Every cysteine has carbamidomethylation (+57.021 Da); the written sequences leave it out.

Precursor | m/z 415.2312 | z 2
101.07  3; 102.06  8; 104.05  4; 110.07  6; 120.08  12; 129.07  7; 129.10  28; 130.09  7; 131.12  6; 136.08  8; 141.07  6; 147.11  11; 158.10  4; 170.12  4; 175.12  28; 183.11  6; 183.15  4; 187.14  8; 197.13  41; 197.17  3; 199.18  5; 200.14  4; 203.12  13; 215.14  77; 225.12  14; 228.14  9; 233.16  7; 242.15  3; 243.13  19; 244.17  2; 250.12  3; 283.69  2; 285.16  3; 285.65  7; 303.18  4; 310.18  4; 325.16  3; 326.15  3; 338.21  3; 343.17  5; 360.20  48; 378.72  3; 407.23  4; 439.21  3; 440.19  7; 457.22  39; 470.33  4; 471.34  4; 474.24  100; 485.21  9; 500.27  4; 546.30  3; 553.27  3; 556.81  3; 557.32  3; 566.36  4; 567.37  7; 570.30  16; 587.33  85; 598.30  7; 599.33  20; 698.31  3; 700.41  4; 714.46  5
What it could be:
1) ELLNGQR 0.99
Modifications: none
Calculated monoisotopic mass: 828.4454 Da
Mass error: +3.0 ppm
Taxon: Plasmodium falciparum
Neutral mass: 828.448 Da
Order not fixed by the main ion series: none
Assigned peaks:
101.07  3 <imm(Q)>; 102.06  8 <a1+>; 104.05  4 <?>; 110.07  6 <?>; 120.08  12 <?>; 129.07  7 <?>; 129.10  28 <?>; 130.09  7 <?>; 131.12  6 <?>; 136.08  8 <?>; 141.07  6 <?>; 147.11  11 <?>; 158.10  4 <?>; 170.12  4 <?>; 175.12  28 <y1+>; 183.11  6 <?>; 183.15  4 <?>; 187.14  8 <?>; 197.13  41 <?>; 197.17  3 <?>; 199.18  5 <?>; 200.14  4 <int. LN-CO>; 203.12  13 <?>; 215.14  77 <a2+>; 225.12  14 <b2-H2O+>; 228.14  9 <int. LN>; 233.16  7 <?>; 242.15  3 <?>; 243.13  19 <b2+>; 244.17  2 <?>; 250.12  3 <?>; 283.69  2 <?>; 285.16  3 <int. LNG>; 285.65  7 <y5-NH3++>; 303.18  4 <y2+>; 310.18  4 <?>; 325.16  3 <?>; 326.15  3 <?>; 338.21  3 <b3-H2O+>; 343.17  5 <y3-NH3+>; 360.20  48 <y3+>; 378.72  3 <?>; 407.23  4 <?>; 439.21  3 <?>; 440.19  7 <?>; 457.22  39 <y4-NH3+>; 470.33  4 <?>; 471.34  4 <?>; 474.24  100 <y4+>; 485.21  9 <?>; 500.27  4 <?>; 546.30  3 <?>; 553.27  3 <?>; 556.81  3 <?>; 557.32  3 <?>; 566.36  4 <?>; 567.37  7 <?>; 570.30  16 <y5-NH3+>; 587.33  85 <y5+>; 598.30  7 <?>; 599.33  20 <?>; 698.31  3 <?>; 700.41  4 <y6+>; 714.46  5 <?>

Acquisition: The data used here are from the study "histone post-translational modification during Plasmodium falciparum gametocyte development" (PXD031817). Species of origin: Plasmodium falciparum 3D7. Sample details: strain: 3D7; material: gametocytes; extract: acid-extracted histones, in-gel digest. Protease used: trypsin. Which instrument? Q Exactive Plus.